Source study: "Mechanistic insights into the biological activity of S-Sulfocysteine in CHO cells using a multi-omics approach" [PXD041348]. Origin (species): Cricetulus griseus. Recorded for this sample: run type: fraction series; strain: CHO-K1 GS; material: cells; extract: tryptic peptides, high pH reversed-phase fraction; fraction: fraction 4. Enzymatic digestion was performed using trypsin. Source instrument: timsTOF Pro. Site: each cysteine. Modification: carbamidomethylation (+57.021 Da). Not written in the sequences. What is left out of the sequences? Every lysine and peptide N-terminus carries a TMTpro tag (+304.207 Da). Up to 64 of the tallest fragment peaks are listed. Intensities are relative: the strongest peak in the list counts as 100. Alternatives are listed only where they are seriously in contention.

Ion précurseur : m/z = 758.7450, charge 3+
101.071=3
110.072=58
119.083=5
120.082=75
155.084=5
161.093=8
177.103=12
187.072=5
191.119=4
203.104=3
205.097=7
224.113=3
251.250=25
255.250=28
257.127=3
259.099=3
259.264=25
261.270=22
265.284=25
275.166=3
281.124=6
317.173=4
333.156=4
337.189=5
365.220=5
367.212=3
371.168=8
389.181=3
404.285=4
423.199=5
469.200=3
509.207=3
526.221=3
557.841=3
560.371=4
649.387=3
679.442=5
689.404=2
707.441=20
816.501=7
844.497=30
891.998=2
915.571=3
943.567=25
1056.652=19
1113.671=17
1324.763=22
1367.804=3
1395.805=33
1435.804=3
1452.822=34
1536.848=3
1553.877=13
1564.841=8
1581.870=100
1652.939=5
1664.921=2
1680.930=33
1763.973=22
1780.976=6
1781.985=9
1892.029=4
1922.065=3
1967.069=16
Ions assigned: 161.09 = y(2), 404.29 = b(1), 560.37 = b(3), 707.44 = b(4), 844.50 = b(5), 943.57 = b(6), 1056.65 = b(7), 1113.67 = b(8), 1324.76 = b(10), 1395.81 = b(11), 1452.82 = b(12), 1581.87 = b(13), 1680.93 = b(14), 1781.99 = b(15), 1967.07 = b(17), 689.40 = b(11)-H2O(2+), 1435.80 = b(12)-NH3, 1564.84 = b(13)-NH3, 1763.97 = b(15)-H2O, 1892.03 = b(16)-H2O, 679.44 = a(4), 816.50 = a(5), 915.57 = a(6), 1367.80 = a(11), 1553.88 = a(13), 1652.94 = a(14), 177.10 = int GF-CO, 187.07 = int GE, 205.10 = int GF, 333.16 = int QGF, 469.20 = int PNAGE, 101.07 = imm. Q, 110.07 = imm. H, 120.08 = imm. F
Candidates, best first:
  VVGFHVLGPNAGEVTQGFAA | near certain, 99%
PTMs: only the fixed ones
Error: +0.1 ppm
Intensity explained: 74%
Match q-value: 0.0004
Precursor neutral mass: 2273.213 Da
Cleavage: one end was not made by the enzyme